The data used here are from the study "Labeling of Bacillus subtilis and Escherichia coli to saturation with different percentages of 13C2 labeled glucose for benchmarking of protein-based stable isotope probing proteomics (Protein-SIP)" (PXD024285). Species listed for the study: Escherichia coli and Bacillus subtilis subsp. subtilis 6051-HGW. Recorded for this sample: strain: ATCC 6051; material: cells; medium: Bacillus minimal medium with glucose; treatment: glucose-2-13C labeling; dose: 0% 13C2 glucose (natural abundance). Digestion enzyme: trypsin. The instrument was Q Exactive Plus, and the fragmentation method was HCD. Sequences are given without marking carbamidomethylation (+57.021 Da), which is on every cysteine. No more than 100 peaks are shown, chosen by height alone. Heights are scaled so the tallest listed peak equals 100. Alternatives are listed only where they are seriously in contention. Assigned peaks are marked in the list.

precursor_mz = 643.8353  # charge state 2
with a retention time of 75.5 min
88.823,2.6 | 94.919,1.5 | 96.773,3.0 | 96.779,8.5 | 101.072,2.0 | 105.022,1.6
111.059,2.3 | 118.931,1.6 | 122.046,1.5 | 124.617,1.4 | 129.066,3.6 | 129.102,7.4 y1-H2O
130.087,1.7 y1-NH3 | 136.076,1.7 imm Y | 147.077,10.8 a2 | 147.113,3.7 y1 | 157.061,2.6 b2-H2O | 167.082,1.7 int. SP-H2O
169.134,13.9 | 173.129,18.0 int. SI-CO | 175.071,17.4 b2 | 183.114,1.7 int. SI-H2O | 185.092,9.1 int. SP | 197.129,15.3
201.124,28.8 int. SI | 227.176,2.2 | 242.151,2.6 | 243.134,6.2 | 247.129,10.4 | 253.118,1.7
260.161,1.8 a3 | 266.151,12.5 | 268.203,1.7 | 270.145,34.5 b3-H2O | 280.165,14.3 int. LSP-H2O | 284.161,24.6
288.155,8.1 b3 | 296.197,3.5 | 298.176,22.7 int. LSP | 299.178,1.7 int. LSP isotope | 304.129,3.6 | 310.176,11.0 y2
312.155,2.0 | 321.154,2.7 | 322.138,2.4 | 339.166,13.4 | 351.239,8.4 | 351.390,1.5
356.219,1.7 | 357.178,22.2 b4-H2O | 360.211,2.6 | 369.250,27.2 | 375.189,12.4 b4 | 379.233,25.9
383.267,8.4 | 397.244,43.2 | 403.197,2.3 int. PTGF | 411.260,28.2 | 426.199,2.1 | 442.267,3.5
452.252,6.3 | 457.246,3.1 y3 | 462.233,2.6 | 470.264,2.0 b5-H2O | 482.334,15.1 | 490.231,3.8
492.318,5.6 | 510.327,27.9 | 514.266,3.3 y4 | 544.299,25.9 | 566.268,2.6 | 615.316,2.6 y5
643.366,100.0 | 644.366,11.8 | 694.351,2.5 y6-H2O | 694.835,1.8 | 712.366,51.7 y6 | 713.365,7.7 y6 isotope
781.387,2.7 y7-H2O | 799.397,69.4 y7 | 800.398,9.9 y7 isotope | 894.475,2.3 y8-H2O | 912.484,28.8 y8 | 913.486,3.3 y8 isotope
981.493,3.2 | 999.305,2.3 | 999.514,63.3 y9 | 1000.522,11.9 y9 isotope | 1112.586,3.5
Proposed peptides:
1. SSISLSPTGFYK (high, 99%)
PTMs: none
Calculated monoisotopic mass: 1285.6554 Da
Share of listed intensity explained: 49%
Bonds covered: 10 of 11
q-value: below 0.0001
Protein match: Amidase enhancer (lytB, Q02113)
Position in protein: 42-53